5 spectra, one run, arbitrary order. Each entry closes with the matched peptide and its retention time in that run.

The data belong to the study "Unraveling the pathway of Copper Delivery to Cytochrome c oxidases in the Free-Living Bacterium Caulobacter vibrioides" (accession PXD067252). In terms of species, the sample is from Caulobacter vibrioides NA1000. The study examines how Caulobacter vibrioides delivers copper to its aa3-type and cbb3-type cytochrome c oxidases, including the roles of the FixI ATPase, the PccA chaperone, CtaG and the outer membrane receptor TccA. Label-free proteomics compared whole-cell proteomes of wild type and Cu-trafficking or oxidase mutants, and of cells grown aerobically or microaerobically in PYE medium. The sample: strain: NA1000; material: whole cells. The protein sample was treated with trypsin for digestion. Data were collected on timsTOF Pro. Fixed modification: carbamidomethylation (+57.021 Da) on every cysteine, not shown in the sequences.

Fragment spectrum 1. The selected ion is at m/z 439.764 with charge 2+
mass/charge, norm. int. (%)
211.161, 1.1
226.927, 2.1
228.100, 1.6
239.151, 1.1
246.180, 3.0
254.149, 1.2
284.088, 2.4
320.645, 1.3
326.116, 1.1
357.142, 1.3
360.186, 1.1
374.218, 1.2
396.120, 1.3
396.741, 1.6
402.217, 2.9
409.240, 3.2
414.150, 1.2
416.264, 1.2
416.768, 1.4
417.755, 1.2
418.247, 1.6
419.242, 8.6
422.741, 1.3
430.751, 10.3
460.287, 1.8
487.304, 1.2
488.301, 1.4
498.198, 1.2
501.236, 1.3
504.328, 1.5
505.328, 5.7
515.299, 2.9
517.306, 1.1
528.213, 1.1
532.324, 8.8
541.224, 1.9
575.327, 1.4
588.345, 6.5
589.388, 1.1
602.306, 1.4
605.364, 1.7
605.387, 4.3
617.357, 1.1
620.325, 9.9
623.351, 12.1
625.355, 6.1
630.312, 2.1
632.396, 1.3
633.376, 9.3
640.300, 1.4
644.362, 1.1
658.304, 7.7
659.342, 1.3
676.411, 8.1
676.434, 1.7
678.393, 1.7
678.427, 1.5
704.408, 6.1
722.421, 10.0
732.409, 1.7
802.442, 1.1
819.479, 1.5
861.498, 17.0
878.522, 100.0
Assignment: RVYITAR
P(correct): 0.99
Fragment matches:
y4	460.287
y5	623.351
y6	722.421
b3	419.242
b4	532.324
b5	633.376
b6	704.408
b2-NH3	239.151
b3-NH3	402.217
b4-NH3	515.299
a4	504.328
a6	676.411
prec	878.522
Eluted at 16.8 min

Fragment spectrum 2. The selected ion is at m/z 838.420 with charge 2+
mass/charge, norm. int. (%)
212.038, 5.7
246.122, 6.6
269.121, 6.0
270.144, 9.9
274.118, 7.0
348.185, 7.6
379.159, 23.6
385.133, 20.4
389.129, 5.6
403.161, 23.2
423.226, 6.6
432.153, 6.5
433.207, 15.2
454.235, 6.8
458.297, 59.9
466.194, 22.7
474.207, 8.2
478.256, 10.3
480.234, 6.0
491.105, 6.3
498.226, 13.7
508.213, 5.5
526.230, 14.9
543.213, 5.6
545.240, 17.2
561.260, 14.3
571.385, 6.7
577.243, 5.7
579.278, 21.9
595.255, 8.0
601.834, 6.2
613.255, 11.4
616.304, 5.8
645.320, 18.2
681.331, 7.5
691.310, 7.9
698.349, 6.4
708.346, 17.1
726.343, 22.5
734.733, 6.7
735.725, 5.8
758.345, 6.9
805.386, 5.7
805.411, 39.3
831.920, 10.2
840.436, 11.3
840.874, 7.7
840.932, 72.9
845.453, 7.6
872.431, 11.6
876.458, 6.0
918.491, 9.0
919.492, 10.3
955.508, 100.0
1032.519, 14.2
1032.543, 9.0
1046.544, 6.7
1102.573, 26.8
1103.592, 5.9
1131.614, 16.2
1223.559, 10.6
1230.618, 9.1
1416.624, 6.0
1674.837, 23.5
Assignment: CIEAAVNLPFDEGLK
P(correct): 0.99
Fragment matches:
y6	708.346
y7	805.411
y8	918.491
y9	1032.543
y10	1131.614
y11 2+	601.834
b2	274.118
b3	403.161
b4	474.207
b5	545.240
b7	758.345
b13	1416.624
y8 iso1	919.492
Eluted at 41.4 min

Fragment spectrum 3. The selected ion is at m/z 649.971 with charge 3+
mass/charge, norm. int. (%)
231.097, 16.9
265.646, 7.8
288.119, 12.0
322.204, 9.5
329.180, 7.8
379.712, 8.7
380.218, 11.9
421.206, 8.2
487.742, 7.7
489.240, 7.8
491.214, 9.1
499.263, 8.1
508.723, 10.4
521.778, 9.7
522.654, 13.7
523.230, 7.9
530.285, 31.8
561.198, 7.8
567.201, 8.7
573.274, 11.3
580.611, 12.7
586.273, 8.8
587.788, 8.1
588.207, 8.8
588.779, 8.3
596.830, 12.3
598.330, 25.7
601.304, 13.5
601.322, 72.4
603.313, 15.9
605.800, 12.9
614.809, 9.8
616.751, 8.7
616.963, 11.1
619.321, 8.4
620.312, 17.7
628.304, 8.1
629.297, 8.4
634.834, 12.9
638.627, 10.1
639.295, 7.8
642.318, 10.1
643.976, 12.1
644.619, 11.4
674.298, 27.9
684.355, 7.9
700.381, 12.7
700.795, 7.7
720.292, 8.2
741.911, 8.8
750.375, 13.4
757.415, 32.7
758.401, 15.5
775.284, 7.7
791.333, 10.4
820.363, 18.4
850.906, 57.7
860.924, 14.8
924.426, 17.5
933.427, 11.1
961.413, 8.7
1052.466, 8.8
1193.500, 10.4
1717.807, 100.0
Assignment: TESMDRVNEEGVAAHFR
P(correct): 0.99
Fragment matches:
y4	530.285
y4 2+	265.646
y5	601.322
y6	700.381
y7	757.415
y11 2+	614.809
y13 2+	750.375
y15	1717.807
y15 3+	573.274
b2	231.097
b6	720.292
b8	933.427
b12 2+	674.298
y11-H2O 2+	605.800
y12-NH3 2+	684.355
y15-NH3 2+	850.906
prec-H2O 3+	643.976
RVNE internal	499.263
Eluted at 26.6 min

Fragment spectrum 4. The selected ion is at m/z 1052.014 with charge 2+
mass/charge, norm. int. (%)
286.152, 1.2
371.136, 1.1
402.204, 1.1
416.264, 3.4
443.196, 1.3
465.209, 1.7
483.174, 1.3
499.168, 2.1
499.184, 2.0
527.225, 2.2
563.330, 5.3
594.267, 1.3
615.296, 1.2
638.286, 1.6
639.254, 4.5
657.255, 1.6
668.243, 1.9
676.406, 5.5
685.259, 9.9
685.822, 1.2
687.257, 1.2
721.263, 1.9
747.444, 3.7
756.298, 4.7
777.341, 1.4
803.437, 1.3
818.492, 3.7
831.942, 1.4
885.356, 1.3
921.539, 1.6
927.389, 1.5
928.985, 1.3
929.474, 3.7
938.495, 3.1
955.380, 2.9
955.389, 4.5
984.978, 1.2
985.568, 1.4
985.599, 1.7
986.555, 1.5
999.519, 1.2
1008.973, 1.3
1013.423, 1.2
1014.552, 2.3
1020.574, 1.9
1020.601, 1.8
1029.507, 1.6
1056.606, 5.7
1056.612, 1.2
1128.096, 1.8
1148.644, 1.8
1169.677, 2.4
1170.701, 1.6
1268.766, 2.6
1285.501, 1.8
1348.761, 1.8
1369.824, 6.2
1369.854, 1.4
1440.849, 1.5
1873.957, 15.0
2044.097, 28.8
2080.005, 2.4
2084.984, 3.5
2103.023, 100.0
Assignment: NDPDGWAQAGATTAALFLQR
P(correct): 0.99
Fragment matches:
y3	416.264
y4	563.330
y5	676.406
y6	747.444
y7	818.492
y9	1020.574
y11	1148.644
y18	1873.957
b5	499.184
b6	685.259
b7	756.298
b9	955.389
y2-NH3	286.152
y18-NH3 2+	928.985
b6-NH3	668.243
prec	2103.023
PDGWA internal	527.225
Eluted at 45.2 min

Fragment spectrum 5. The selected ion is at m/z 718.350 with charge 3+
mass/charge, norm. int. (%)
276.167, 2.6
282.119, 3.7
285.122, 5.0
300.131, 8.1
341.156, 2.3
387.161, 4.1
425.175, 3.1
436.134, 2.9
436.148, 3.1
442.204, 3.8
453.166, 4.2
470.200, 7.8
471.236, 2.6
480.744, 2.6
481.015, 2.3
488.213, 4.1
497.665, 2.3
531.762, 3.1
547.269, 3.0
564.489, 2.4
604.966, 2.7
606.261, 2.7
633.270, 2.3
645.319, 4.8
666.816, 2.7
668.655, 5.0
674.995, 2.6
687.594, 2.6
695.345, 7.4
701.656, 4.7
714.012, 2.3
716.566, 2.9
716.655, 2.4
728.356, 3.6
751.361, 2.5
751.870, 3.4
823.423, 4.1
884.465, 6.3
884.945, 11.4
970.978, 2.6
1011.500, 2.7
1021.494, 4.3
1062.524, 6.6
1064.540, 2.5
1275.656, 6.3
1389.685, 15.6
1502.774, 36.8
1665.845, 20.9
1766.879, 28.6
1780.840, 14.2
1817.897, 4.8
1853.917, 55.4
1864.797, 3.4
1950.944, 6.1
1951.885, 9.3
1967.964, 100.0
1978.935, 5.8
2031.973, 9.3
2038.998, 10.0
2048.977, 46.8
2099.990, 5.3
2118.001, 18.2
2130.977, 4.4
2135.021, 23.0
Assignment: NANSTYLNGRPFGENLETR
P(correct): 0.99
Fragment matches:
y2	276.167
y9	1062.524
y9 2+	531.762
y11	1275.656
y12	1389.685
y12 2+	695.345
y13	1502.774
y14	1665.845
y15	1766.879
y16	1853.917
y17	1967.964
y18	2038.998
b3	300.131
b4	387.161
b5	488.213
b18	1978.935
y17-NH3	1950.944
y18-NH3 2+	1011.500
b3-H2O	282.119
b5-H2O	470.200
b6-H2O	633.270
Eluted at 32.1 min